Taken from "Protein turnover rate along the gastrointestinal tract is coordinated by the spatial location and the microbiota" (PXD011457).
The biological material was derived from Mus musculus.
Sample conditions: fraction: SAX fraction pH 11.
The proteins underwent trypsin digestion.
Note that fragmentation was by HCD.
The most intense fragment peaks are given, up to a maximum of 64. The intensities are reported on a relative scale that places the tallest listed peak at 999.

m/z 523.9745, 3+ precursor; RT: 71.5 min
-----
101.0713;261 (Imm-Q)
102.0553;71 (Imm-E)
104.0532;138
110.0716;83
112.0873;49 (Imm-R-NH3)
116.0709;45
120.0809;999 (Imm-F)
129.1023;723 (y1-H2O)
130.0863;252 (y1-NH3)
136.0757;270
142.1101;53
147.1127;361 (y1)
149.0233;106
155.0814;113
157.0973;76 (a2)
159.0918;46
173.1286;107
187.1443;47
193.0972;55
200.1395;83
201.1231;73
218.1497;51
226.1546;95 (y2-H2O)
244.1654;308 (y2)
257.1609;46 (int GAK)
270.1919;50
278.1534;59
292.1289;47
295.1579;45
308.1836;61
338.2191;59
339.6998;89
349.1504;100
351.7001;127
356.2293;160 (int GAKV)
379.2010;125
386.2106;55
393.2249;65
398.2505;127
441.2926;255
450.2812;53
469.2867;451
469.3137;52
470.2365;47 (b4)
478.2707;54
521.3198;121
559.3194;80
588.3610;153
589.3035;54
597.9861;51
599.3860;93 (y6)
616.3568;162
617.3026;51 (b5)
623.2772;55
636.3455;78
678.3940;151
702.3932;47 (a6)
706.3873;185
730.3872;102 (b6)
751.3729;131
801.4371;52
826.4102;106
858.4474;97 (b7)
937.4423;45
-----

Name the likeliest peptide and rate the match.
SPERFLQLGAKVPK (secure, 99%)
Apparently also in the isolation window: RLQAFQGYQVTMK, charge 3, m/z 523.95; its peaks: b2 270.19, y2 278.15, y3 379.20, b3 398.25, b4 469.29, y4 478.27, b5 616.36, b7 801.44, y7 826.41